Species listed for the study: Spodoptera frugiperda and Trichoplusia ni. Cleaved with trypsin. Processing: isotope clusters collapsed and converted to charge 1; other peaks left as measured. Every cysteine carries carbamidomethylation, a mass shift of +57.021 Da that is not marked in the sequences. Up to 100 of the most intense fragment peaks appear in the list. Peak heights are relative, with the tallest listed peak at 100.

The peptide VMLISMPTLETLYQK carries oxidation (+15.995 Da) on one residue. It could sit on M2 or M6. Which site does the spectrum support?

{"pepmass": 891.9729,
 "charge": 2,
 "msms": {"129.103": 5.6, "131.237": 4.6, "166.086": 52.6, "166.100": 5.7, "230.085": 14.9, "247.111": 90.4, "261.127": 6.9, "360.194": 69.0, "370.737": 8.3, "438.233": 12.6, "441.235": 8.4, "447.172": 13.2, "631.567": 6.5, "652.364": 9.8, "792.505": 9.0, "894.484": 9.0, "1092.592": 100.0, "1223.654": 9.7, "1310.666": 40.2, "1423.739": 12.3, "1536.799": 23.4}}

Modification site M2, peptide VM(ox)LISMPTLETLYQK. A fit to b_2 at 247.111, b_3 at 360.194 and y_11 at 1310.666 is obtained with M2 and not with M6.

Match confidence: 99%
Explained peaks:
1092.592,y_9
247.111,b_2
360.194,b_3
1310.666,y_11
438.233,y_3
1423.739,y_12
652.364,y_5
894.484,y_7
441.235,internal PTLE
261.127,internal M(ox)L
129.103,y_1-H2O